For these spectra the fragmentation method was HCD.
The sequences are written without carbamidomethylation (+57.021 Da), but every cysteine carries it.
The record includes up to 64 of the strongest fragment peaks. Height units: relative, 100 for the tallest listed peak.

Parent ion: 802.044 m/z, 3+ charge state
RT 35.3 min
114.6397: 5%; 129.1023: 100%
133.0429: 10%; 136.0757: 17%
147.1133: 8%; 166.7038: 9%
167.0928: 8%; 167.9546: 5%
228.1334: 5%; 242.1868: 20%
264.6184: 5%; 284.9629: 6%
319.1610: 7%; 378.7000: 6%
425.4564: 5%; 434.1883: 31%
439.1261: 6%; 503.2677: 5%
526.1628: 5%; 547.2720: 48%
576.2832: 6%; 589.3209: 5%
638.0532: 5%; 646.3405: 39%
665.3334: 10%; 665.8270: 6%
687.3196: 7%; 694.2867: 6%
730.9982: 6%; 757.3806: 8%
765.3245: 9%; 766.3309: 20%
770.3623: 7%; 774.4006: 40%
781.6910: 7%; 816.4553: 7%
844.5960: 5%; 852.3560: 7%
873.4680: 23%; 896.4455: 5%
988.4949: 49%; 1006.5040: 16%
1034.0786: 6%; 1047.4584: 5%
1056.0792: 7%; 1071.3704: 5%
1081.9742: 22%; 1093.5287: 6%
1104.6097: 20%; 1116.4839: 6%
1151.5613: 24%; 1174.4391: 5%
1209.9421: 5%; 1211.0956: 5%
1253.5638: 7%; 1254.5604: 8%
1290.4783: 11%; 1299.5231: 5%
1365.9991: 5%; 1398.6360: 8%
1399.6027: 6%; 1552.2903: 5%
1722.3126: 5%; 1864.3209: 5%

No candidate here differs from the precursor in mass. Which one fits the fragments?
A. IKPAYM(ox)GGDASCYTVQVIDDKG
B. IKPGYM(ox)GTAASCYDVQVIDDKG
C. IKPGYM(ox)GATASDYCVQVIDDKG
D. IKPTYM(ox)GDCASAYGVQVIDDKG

B. b and y ions matched in the spectrum: 9 for A, 15 for B, 12 for C and 9 for D.

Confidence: very high
Fragment annotation: 133.0429 Imm-C(cam), 136.0757 Imm-Y, 228.1334 internal VQ, 242.1868 b2, 319.1610 y3, 378.7000 y7-H2O++, 434.1883 y4, 439.1261 internal CYD, 526.1628 internal SCYD, 547.2720 y5, 576.2832 y10++, 646.3405 y6, 766.3309 b14++, 774.4006 y7, 873.4680 y8, 988.4949 y9, 1006.5040 b10, 1081.9742 y20++, 1093.5287 b11, 1151.5613 y10, 1253.5638 b12, 1254.5604 b12 isotope, 1399.6027 b13-NH3